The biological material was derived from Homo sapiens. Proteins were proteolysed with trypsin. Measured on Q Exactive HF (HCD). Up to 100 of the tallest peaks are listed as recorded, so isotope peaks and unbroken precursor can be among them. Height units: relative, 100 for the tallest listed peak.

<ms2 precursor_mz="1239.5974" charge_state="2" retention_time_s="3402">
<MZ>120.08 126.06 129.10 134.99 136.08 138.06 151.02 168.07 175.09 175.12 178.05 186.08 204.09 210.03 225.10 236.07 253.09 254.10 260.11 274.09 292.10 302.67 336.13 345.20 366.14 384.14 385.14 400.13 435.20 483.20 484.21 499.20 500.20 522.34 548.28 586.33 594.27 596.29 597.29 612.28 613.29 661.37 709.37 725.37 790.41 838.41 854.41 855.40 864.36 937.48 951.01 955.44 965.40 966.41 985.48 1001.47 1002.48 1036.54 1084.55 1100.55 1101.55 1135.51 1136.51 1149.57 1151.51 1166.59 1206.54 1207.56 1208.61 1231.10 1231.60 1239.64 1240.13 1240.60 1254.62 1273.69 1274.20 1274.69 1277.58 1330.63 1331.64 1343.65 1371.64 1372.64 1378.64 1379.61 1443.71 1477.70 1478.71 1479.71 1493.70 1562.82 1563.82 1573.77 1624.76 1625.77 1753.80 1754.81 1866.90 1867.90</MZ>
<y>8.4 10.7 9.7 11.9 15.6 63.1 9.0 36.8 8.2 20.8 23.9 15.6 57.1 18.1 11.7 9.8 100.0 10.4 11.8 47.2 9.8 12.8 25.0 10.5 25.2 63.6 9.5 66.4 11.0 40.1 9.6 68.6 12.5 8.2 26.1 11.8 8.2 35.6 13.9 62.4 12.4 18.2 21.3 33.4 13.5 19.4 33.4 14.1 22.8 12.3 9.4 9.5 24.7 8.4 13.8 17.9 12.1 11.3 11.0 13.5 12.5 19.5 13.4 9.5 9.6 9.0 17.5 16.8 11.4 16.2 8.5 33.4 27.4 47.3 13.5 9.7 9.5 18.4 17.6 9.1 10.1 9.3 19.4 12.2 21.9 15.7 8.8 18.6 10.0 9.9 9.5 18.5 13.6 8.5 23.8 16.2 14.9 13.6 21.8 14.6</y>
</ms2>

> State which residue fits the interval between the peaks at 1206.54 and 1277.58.
The gap equals 71.04 and corresponds to alanine (A), which has a residue mass of 71.04.

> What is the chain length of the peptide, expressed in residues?
22 residues in total.

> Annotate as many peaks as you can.
| m/z | ion |
|---|---|
| 864.36 | y7+ |
| 965.40 | y8+ +T |
| 1135.51 | y10+ +GI |
| 1206.54 | y11+ +A |
| 1277.58 | y12+ +A |
| 1378.64 | y13+ +T |
| 1477.70 | y14+ +V |
| 1624.76 | y15+ +F |
| 1753.80 | y16+ +E |
| 1866.90 | y17+ +L |
| 253.09 | b2+ +DH |
| 400.13 | b3+ +M[Oxidation] |
| 499.20 | b4+ +V |
| 612.28 | b5+ +L |
| 725.37 | b6+ +L |
| 854.41 | b7+ +E |
| 1001.47 | b8+ +F |
| 1100.55 | b9+ +V |
| 1343.65 | b12+ +TAA |
| 336.13 | b3-CH4SO+ |
| 435.20 | b4-CH4SO+ |
| 548.28 | b5-CH4SO+ |
| 594.27 | b5-H2O+ |
| 661.37 | b6-CH4SO+ |
| 790.41 | b7-CH4SO+ |
| 937.48 | b8-CH4SO+ |
| 1254.62 | b11-H2O+ |
| 225.10 | a2+ |
| 120.08 | imm(F) |
| 136.08 | imm(Y) |
| 254.10 | b2+ M+1 |
| 500.20 | b4+ M+1 |
| 613.29 | b5+ M+1 |
| 855.40 | b7+ M+1 |
| 966.41 | y8+ M+1 |
| 1101.55 | b9+ M+1 |
| 1136.51 | y10+ M+1 |
| 1478.71 | y14+ M+1 |
| 1479.71 | y14+ M+2 |
| 1625.77 | y15+ M+1 |
| 1754.81 | y16+ M+1 |
| 1867.90 | y17+ M+1 |

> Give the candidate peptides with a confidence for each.
DHM[Oxidation]VLLEFVTAAGITHGMDELY
Match probability: 0.90
Competing matches: -